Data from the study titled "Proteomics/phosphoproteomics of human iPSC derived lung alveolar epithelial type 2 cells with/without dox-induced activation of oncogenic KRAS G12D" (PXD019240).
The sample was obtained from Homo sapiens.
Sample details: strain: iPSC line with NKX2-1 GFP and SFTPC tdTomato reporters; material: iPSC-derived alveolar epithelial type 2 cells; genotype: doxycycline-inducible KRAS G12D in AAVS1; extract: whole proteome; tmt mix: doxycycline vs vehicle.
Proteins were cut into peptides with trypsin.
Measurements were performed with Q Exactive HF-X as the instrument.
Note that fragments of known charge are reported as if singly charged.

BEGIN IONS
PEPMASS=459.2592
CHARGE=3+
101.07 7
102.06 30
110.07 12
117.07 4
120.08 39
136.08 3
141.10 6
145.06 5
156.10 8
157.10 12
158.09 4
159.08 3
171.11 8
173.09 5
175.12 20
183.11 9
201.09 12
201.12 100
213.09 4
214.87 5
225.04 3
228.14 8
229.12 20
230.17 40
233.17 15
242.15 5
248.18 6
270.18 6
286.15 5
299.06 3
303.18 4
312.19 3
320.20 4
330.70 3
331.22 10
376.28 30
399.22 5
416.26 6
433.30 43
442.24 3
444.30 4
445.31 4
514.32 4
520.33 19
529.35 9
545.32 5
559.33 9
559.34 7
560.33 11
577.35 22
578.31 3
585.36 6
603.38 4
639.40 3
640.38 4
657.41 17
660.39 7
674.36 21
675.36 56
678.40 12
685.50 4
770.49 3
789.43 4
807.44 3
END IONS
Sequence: (tmt)-AAAAAAAAGAFAGR
Confidence: 0.70
Other contenders: (tmt)-TGATTGELLQR (0.15)
Observed mass: 1374.756 Da
Marked peaks, taking the likeliest candidate: {"175.12": "y1", "303.18": "y3", "578.31": "y6", "514.32": "b4", "585.36": "b5", "158.09": "y1-NH3", "286.15": "y3-NH3", "120.08": "imm(F)", "230.17": "cleaved tag"}